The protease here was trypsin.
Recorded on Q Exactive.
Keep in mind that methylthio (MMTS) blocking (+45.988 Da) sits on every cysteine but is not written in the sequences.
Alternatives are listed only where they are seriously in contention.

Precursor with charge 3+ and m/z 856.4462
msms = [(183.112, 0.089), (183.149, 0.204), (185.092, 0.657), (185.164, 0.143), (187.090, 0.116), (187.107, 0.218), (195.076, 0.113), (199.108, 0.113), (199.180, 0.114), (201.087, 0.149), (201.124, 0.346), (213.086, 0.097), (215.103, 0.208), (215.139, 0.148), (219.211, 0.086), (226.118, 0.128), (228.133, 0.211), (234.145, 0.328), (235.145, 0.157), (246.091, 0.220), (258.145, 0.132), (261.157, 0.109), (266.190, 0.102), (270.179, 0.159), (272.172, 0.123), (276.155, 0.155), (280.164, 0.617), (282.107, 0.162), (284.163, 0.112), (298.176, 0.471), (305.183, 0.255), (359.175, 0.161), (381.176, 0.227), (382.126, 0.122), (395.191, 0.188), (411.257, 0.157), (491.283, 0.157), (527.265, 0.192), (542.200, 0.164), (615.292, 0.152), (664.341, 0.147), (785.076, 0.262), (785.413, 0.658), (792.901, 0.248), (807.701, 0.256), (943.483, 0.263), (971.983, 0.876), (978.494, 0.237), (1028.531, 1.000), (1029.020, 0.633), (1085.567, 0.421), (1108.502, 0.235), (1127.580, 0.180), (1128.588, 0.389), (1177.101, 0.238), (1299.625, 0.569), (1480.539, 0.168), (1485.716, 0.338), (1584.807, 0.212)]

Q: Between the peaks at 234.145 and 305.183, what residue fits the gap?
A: The gap comes to 71.038. The residue that fits is alanine (A), residue mass 71.037.

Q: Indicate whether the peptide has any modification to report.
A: No, there is none to report.

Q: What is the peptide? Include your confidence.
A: VDPSIIGGMIVSVGDKYVDMSVASK - 99%

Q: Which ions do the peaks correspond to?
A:
* 1028.53 = y20(2+)
* 971.98 = y19(2+)
* 785.41 = y23(3+) iso1
* 280.16 = internal PSI-18
* 1299.63 = y12
* 298.18 = internal PSI
* 1128.59 = y22(2+)
* 1485.72 = y14
* 234.15 = y2
* 943.48 = y18(2+)
* 785.08 = y23(3+)
* 305.18 = y3
* 792.90 = y15(2+)
* 1177.10 = y23(2+)
* 381.18 = b4-18
* 246.09 = internal GGM
* 187.11 = a2
* 1584.81 = y15
* 228.13 = internal IGG
* 215.10 = b2
* 1127.58 = y10
* 359.18 = internal IGGM
* 491.28 = y5
* 258.15 = internal SVA
* 284.16 = a3